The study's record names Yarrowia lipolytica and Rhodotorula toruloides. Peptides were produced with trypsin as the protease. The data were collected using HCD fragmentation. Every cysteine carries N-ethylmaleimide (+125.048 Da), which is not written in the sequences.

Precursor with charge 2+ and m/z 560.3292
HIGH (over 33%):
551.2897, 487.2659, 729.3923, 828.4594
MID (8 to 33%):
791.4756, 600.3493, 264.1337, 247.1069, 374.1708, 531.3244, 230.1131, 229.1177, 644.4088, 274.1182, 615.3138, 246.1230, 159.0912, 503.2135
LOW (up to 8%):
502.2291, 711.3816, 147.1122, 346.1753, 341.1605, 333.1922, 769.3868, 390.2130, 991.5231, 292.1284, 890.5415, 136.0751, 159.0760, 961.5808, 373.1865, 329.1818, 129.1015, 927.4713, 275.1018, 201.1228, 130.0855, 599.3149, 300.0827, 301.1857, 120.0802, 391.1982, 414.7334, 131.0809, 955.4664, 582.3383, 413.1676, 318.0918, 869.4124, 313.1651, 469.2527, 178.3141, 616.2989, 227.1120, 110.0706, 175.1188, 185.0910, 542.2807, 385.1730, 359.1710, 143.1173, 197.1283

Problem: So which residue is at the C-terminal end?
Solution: Arginine, written R.

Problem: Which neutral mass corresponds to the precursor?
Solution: Take the m/z, subtract 1.00728, multiply what remains by 2, and you get 1118.644 Da.

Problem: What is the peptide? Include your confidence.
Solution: SAAVFLGSLVR
ID confidence: 99%
Other contenders: none

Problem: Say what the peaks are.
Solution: immonium F (120.08); a2 (131.08); b2 (159.08); y1 (175.12); b3 (230.11); a4 (301.19); b4 (329.18); y5 (531.32); y6 (644.41); y7 (791.48); b9-18 (828.46); y8 (890.54); y9 (961.58)

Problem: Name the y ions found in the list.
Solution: y1, y5, y6, y7, y8 and y9.

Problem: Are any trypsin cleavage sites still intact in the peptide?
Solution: The peptide contains none.

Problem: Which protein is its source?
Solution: FGENESH: predicted gene_10.80 protein (FGENESH: predicted gene_10.80, A0A0K3CL19, Rhodotorula toruloides), residues 1197 to 1207 (not unique: other genes encoding it, 5).

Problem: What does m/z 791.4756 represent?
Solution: The signal at m/z 791.4756 is annotated y7: the last 7 residues (FLGSLVR), charge 1+.